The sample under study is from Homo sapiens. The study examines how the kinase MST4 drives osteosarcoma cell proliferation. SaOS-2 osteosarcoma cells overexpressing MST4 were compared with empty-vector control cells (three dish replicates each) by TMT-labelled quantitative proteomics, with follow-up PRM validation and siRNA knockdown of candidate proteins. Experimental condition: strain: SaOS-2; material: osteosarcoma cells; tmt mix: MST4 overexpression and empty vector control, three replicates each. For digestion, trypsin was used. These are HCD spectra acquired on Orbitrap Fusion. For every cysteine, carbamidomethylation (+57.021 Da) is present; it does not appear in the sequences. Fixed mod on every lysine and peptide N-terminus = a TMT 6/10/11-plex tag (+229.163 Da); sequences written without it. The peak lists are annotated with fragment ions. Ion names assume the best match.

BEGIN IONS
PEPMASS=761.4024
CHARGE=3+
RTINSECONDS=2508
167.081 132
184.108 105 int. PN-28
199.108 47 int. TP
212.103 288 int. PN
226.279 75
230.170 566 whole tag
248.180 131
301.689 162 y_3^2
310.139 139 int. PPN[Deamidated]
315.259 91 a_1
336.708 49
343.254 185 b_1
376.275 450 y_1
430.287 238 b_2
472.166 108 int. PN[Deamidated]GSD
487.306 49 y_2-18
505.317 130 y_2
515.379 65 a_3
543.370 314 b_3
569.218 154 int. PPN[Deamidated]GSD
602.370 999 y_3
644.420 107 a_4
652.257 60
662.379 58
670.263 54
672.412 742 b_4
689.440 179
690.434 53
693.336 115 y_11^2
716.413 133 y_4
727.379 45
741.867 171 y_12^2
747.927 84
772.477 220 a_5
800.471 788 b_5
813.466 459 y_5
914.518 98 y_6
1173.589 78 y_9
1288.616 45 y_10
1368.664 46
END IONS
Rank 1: ISLEQPPN[Deamidated]GSDTPNPEK
Conf.: 98%
Modifications: deamidation on N8
Mass error: +0.4 ppm
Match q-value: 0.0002
Protein match: Probable ATP-dependent RNA helicase DDX20 (DDX20, Q9UHI6)
Observed mass: 2281.185 Da
Residues whose order the peaks leave open: G9-D11